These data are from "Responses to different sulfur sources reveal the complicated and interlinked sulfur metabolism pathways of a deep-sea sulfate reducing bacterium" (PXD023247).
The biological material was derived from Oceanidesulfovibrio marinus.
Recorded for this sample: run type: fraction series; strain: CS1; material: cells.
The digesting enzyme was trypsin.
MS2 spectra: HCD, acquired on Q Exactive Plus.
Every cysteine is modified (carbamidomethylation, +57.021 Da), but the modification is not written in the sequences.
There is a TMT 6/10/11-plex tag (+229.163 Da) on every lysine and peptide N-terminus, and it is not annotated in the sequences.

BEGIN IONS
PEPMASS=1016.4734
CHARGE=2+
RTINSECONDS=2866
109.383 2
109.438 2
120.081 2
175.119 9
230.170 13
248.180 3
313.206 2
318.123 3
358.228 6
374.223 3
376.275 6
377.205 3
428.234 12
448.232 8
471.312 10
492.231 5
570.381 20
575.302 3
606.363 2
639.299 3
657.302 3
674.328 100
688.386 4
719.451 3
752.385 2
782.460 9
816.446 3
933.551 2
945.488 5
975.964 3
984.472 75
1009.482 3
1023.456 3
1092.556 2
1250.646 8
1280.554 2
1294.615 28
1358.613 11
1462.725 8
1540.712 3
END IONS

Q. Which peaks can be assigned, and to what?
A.
* 674.328 = y5
* 984.472 = precursor-CH4SO 2+
* 1294.615 = b9-CH4SO
* 230.170 = intact tag
* 428.234 = b2-CH4SO
* 1358.613 = b9
* 175.119 = y1
* 448.232 = y3
* 492.231 = b2
* 945.488 = b6-CH4SO
* 688.386 = b4-CH4SO
* 377.205 = b1
* 575.302 = b3-CH4SO
* 816.446 = b5-CH4SO
* 657.302 = y5-NH3
* 1023.456 = y8
* 318.123 = y2-NH3
* 1540.712 = y12
* 639.299 = b3
* 1009.482 = b6
* 752.385 = b4
* 1092.556 = b7-CH4SO
* 1280.554 = y10
* 120.081 = imm(F)

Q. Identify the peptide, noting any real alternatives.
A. M(ox)DFLQEFSDPELCR (prob. 99%)

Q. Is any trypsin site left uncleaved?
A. It has none.

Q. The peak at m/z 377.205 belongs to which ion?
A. m/z 377.205 is identified as b1, representing the first residue (M), charge 1+.

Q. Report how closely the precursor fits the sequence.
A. Computed m/z 1016.4713, giving +2.1 ppm error.

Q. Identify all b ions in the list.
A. b1, b2, b3, b4, b6 and b9.